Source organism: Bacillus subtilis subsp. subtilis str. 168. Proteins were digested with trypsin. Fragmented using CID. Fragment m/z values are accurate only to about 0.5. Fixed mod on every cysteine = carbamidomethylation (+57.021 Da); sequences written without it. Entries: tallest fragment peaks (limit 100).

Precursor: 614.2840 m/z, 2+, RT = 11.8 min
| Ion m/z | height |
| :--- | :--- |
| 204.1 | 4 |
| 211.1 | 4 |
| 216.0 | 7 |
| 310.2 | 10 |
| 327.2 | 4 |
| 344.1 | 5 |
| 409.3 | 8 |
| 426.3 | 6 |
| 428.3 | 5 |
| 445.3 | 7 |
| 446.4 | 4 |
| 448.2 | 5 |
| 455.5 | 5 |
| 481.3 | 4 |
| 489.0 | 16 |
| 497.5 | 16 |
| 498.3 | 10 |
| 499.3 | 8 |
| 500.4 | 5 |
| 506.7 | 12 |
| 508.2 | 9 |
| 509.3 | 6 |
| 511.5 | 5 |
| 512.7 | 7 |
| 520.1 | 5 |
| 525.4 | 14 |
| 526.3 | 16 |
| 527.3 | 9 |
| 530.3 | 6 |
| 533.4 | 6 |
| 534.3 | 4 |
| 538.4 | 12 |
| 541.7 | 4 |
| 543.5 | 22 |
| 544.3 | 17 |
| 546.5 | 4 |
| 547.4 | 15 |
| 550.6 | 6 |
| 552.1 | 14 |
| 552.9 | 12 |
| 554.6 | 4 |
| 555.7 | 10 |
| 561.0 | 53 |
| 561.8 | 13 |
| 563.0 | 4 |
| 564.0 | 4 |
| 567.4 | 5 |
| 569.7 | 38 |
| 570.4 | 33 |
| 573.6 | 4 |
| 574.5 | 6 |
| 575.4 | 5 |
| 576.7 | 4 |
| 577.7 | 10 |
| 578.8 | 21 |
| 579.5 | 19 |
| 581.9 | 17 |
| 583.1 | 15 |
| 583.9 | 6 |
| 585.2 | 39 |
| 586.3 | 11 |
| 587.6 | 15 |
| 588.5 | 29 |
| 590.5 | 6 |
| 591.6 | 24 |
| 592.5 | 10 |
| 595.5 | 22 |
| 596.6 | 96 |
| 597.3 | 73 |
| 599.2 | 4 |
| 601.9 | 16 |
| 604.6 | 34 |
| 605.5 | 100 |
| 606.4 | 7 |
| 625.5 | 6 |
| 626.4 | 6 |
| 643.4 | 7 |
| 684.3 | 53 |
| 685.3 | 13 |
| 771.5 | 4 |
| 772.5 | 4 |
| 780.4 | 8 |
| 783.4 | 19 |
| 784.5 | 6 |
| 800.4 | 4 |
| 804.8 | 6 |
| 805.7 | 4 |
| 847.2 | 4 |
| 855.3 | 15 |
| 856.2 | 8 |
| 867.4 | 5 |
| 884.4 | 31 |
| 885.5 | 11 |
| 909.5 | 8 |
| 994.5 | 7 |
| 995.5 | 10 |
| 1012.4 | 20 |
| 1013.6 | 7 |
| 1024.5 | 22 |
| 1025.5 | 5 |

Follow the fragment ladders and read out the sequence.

For precursor m/z 614.2840 and charge 2+: neutral mass 1226.553 Da.

y ladder, starting at 19.018 for water plus a proton, read from the C-terminus:
y2 204.1: +185.1 = maybe A + N, or G + K/Q; order not shown
y4 448.2: +244.1 = maybe D + E, or F + P, or L/I + M, or M(+15.99) + P; order not shown
y5 585.2: +137.0 = H
y6 684.3: +99.1 = V
y7 783.4: +99.1 = V
y8 884.4: +101.0 = T
y9 1012.4: +128.0 = K/Q
MH+ minus the last y ion: 215.2 = maybe K/Q + S, or N + T; order not shown

The b series is read from the N-terminus and starts from a proton (1.007):
b2 216.0: +215.0 = maybe K/Q + S, or N + T; order not shown
b3 344.1: +128.1 = K/Q
b4 445.3: +101.2 = T
b6 643.4: +198.1 = maybe P + T, or V + V; order not shown
b7 780.4: +137.0 = H
b8 909.5: +129.1 = E
b9 1024.5: +115.0 = D
Whole peptide (MH+, less water) minus the last b ion: 185.1 = maybe A + N, or G + K/Q; order not shown

These steps get as far as <gap 215.0>(K/Q)TVVHED<gap 185.1>, leaving the gaps open.

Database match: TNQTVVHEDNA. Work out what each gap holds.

TN accounts for the 215.0 gap (calc. 215.091).
NA accounts for the 185.1 gap (calc. 185.080).
The peptide's calculated mass is 1226.553 Da.

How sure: 99%
Assignments:
y2	204.1
b2	216.0
b3-NH3	327.2
b3	344.1
b4-NH3	428.3
b4	445.3
y4	448.2
y9++	506.7
b5-H2O	526.3
y5	585.2
y5 isotope	586.3
prec-H2O++	605.5
b6	643.4
y6	684.3
y6 isotope	685.3
b7	780.4
y7	783.4
y7 isotope	784.5
y8-NH3	867.4
y8	884.4
y8 isotope	885.5
b8	909.5
y9-H2O	994.5
y9	1012.4
y9 isotope	1013.6
b9	1024.5
b9 isotope	1025.5